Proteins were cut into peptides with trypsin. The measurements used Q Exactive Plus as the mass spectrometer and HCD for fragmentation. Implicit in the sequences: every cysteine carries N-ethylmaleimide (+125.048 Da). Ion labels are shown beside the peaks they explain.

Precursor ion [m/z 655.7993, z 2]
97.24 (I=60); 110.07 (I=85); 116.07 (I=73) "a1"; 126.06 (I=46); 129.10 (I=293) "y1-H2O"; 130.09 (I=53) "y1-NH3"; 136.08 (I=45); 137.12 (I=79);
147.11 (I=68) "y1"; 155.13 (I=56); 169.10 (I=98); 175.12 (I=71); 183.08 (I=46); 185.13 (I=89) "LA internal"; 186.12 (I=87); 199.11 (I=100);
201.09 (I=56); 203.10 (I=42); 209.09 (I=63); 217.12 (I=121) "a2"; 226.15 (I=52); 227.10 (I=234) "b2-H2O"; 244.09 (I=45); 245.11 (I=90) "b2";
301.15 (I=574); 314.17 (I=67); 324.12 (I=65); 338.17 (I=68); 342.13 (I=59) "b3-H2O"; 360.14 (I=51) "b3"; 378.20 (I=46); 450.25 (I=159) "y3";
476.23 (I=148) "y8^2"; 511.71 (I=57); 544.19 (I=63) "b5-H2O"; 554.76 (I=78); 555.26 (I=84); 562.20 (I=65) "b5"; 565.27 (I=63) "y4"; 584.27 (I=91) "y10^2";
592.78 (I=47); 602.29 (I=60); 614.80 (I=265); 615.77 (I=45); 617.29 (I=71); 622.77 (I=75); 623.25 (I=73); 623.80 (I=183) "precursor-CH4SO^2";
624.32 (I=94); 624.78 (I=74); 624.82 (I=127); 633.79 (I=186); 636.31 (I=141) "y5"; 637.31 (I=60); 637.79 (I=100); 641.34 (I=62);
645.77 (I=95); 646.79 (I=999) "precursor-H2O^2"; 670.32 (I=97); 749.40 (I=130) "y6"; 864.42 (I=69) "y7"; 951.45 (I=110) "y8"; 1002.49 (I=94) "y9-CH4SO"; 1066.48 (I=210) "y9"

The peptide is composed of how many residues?
11 residues in total.

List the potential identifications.
1. [Acetyl]-TTDSDLADM[Oxidation]RK (fairly confident, 90%)

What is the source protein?
Bifunctional purine biosynthesis protein ATIC (BEST:GH11240, Q9VC18), residues 80 to 90.

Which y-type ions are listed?
y1, y3, y4, y5, y6, y7, y8, y9 and y10.